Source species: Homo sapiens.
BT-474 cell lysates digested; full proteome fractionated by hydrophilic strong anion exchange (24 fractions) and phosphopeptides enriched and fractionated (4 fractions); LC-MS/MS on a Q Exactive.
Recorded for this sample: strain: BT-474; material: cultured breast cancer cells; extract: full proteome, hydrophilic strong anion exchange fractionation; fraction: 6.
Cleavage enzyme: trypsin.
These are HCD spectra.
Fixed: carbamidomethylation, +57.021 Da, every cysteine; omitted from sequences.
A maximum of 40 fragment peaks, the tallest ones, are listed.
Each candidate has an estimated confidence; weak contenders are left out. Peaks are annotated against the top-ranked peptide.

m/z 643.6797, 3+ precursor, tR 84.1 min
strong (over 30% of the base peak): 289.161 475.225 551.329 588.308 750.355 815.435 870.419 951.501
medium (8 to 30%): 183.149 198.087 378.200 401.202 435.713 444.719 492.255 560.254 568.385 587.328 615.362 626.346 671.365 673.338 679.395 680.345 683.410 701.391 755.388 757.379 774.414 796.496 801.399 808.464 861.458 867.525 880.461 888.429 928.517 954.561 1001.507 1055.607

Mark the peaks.
mz,ion
289.161,y2 +NR
475.225,y4 +AD
588.308,y5 +L
701.391,y6 +L
815.435,y7 +N
928.517,y8 +I
560.254,b6
673.338,b7 +I
801.399,b8 +Q
401.202,b8++
888.429,b9 +S
444.719,b9++
1001.507,b10 +L
671.365,b13++ +INL
870.419,b9-H2O
435.713,b9-H2O++
492.255,b10-H2O++

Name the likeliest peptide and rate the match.
[+43.0058]-GGHPPAIQSLINLLADNR (99%)

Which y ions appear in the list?
y2, y4, y5, y6, y7 and y8.

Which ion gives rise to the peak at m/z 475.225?
The peak at m/z 475.225 is y4: the last 4 residues (ADNR), charge 1+.